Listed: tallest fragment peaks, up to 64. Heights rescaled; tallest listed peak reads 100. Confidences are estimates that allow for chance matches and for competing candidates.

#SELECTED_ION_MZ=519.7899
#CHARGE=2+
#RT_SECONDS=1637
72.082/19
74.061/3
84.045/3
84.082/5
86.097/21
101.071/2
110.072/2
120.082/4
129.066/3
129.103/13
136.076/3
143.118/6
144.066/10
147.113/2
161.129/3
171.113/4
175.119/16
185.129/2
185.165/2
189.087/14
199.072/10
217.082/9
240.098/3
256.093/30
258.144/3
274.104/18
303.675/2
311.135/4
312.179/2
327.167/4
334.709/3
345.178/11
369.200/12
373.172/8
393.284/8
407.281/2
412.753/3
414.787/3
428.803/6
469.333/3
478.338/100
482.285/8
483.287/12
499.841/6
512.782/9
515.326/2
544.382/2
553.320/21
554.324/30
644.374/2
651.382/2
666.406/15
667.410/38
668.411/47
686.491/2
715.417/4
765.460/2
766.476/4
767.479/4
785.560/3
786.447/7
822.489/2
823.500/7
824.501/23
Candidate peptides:
1) DTGVIALGHR (confident, 99%)
Mods: none; Formula: C44H75N15O14; Calculated monoisotopic mass: 1037.5618 Da; Mass error: +3.3 ppm; Bond coverage: 8 of 9; Measured neutral mass: 1037.565 Da
What each peak is:
175.119 → y1
312.179 → y2
369.200 → y3
482.285 → y4
553.320 → y5
666.406 → y6
822.489 → y8
217.082 → b2
274.104 → b3
373.172 → b4
199.072 → b2-H2O
256.093 → b3-H2O
189.087 → a2
345.178 → a4
258.144 → int TGV
72.082 → V immonium
74.061 → T immonium
86.097 → L/I immonium
110.072 → H immonium

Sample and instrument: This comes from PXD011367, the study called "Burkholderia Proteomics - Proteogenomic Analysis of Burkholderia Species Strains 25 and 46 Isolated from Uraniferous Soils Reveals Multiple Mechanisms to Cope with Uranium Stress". Sample from Burkholderia sp. H5.7(2011). Sample details: strain: SRS-46; genome: SAMN08567954; material: cells; treatment: untreated (no uranium); dose: 0 µM uranium; time: 1 day; medium: 4 M medium with 0.04% yeast extract. Proteolysis was carried out with trypsin. Measurements were performed with Q Exactive as the instrument.